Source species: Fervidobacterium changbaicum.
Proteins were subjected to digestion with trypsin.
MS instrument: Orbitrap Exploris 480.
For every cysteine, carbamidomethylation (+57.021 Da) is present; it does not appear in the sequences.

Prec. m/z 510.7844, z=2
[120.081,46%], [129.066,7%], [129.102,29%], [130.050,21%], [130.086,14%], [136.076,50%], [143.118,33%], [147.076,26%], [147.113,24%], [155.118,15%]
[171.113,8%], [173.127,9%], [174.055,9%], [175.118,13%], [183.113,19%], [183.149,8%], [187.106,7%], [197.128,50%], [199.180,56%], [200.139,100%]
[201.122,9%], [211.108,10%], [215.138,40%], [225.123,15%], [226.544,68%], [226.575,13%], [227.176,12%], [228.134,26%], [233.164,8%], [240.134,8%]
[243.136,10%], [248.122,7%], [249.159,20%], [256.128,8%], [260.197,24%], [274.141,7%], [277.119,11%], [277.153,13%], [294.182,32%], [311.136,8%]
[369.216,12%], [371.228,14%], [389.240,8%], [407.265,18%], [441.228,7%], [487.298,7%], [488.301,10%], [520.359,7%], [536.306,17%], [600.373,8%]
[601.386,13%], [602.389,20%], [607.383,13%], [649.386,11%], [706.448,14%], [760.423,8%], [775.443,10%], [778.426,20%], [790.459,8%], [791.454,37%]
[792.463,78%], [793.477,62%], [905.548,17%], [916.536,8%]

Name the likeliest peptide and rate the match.
EIELFELK - near certain, 99%

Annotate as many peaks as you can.
120.081: imm(F)
215.138: a2
129.102: y1-H2O
147.113: y1
260.197: y2
778.426: y6
536.306: y4
225.123: b2-H2O
371.228: y3-H2O
130.086: y1-NH3
649.386: y5
243.136: b2
389.240: y3
760.423: y6-H2O